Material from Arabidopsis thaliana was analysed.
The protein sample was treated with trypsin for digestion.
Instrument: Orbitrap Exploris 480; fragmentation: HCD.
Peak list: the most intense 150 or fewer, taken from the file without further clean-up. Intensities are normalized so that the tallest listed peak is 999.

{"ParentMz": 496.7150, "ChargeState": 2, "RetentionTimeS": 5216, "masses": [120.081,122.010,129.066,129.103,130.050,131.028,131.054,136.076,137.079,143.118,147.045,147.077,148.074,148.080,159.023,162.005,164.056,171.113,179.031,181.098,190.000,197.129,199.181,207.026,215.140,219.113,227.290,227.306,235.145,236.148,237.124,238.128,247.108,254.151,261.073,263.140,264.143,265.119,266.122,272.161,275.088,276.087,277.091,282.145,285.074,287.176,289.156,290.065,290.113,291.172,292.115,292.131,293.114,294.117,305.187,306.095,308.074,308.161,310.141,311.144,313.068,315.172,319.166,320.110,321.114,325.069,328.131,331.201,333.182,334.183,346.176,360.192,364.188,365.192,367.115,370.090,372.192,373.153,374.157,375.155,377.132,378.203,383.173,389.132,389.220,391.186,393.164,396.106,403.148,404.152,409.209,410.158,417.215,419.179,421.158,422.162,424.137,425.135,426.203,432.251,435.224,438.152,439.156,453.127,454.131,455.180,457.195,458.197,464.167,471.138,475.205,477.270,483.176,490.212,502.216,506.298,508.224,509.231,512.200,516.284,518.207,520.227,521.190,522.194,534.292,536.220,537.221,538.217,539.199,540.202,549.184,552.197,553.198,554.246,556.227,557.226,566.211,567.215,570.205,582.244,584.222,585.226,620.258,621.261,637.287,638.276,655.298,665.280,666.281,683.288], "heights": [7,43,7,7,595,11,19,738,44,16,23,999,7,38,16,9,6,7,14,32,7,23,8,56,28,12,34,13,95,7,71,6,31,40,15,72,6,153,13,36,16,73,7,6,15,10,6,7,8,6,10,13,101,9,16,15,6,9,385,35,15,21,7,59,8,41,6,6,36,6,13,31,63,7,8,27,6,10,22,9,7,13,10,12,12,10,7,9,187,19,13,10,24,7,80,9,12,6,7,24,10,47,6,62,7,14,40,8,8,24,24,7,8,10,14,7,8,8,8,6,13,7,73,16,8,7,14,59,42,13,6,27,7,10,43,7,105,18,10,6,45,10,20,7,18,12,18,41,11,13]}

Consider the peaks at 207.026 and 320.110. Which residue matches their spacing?
gap=113.084; residue=leucine or isoleucine (L/I); residue mass=113.084

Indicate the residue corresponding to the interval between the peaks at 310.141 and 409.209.
Observed 99.068, residue mass 99.068, matched to valine (V).

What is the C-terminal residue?
Glutamine, i.e. Q.

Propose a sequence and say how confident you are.
C[Methylthio]GLTYVYQ (very high)

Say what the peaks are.
122.01 = a1 | 129.07 = y1-H2O | 130.05 = y1-NH3 | 131.05 = y1-NH3 isotope | 136.08 = Imm-Y | 137.08 = Imm-Y isotope | 143.12 = internal-GL-CO | 147.08 = y1 | 148.08 = y1 isotope | 171.11 = internal-GL | 179.03 = a2 | 197.13 = internal-LT-H2O | 207.03 = b2 | 215.14 = internal-LT | 235.15 = internal-YV-CO | 236.15 = internal-YV-CO isotope | 237.12 = internal-TY-CO | 238.13 = internal-TY-CO isotope | 247.11 = internal-TY-H2O | 254.15 = internal-GLT-H2O | 263.14 = internal-YV | 264.14 = internal-YV isotope | 265.12 = internal-TY | 266.12 = internal-TY isotope | 272.16 = internal-GLT | 292.12 = a3 | 292.13 = y2-H2O | 293.11 = y2-NH3 | 294.12 = y2-NH3 isotope | 310.14 = y2 | 311.14 = y2 isotope | 320.11 = b3 | 321.11 = b3 isotope | 346.18 = internal-TYV-H2O | 360.19 = internal-LTY-H2O | 364.19 = internal-TYV | 365.19 = internal-TYV isotope | 378.20 = internal-LTY | 393.16 = a4 | 403.15 = b4-H2O | 404.15 = b4-H2O isotope | 409.21 = y3 | 421.16 = b4 | 422.16 = b4 isotope | 426.20 = internal-YVY | 435.22 = internal-GLTY | 477.27 = internal-LTYV | 556.23 = a5 | 557.23 = a5 isotope | 566.21 = b5-H2O | 567.22 = b5-H2O isotope | 584.22 = b5 | 585.23 = b5 isotope | 655.30 = a6 | 665.28 = b6-H2O | 666.28 = b6-H2O isotope | 683.29 = b6

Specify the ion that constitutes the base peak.
m/z 147.077 is assigned as y1, that is, the last residue (Q), charge 1+.

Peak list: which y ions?
y1, y2 and y3.